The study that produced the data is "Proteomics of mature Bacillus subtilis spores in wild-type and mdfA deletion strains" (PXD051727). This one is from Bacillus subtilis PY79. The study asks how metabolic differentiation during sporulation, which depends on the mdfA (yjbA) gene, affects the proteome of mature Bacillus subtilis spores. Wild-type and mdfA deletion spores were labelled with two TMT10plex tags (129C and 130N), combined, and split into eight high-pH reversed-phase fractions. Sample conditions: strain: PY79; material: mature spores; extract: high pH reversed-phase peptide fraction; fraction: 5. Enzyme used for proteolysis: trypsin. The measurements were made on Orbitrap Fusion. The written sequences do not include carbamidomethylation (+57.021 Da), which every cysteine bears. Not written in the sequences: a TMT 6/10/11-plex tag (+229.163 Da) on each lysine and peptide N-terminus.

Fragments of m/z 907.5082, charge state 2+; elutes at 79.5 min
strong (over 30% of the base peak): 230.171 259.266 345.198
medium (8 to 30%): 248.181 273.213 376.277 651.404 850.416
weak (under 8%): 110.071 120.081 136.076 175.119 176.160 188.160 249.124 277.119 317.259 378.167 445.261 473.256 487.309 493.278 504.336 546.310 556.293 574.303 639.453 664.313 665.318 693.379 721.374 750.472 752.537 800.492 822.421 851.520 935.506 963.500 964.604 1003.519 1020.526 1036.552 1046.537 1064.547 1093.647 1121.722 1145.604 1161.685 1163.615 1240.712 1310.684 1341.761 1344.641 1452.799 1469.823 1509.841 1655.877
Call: N(+0.98)QTFELTVFQK
Confidence: firm
Modifications: deamidation on N1
Formula: C78[13C]8H134N16[15N]2O24
Explained intensity: 57%
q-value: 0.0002
Protein: Uncharacterized protein YkuJ (ykuJ, O34588)
Position in protein: 45-55
Species: Bacillus subtilis
Order not fixed by the main ion series: none
Interpreted peaks:
| m/z | ion |
|---|---|
| 120.081 | immonium F |
| 230.171 | tag ion |
| 249.124 | internal TF |
| 277.119 | internal FE |
| 345.198 | b1 |
| 376.277 | y1 |
| 378.167 | internal TFE |
| 445.261 | a2 |
| 473.256 | b2 |
| 487.309 | y2-NH3 |
| 504.336 | y2 |
| 546.310 | a3 |
| 556.293 | b3-H2O |
| 574.303 | b3 |
| 651.404 | y3 |
| 693.379 | a4 |
| 721.374 | b4 |
| 750.472 | y4 |
| 822.421 | a5 |
| 850.416 | b5 |
| 851.520 | y5 |
| 935.506 | a6 |
| 963.500 | b6 |
| 964.604 | y6 |
| 1036.552 | a7 |
| 1046.537 | b7-H2O |
| 1064.547 | b7 |
| 1093.647 | y7 |
| 1145.604 | b8-H2O |
| 1163.615 | b8 |
| 1240.712 | y8 |
| 1310.684 | b9 |
| 1341.761 | y9 |
| 1452.799 | y10-NH3 |
| 1469.823 | y10 |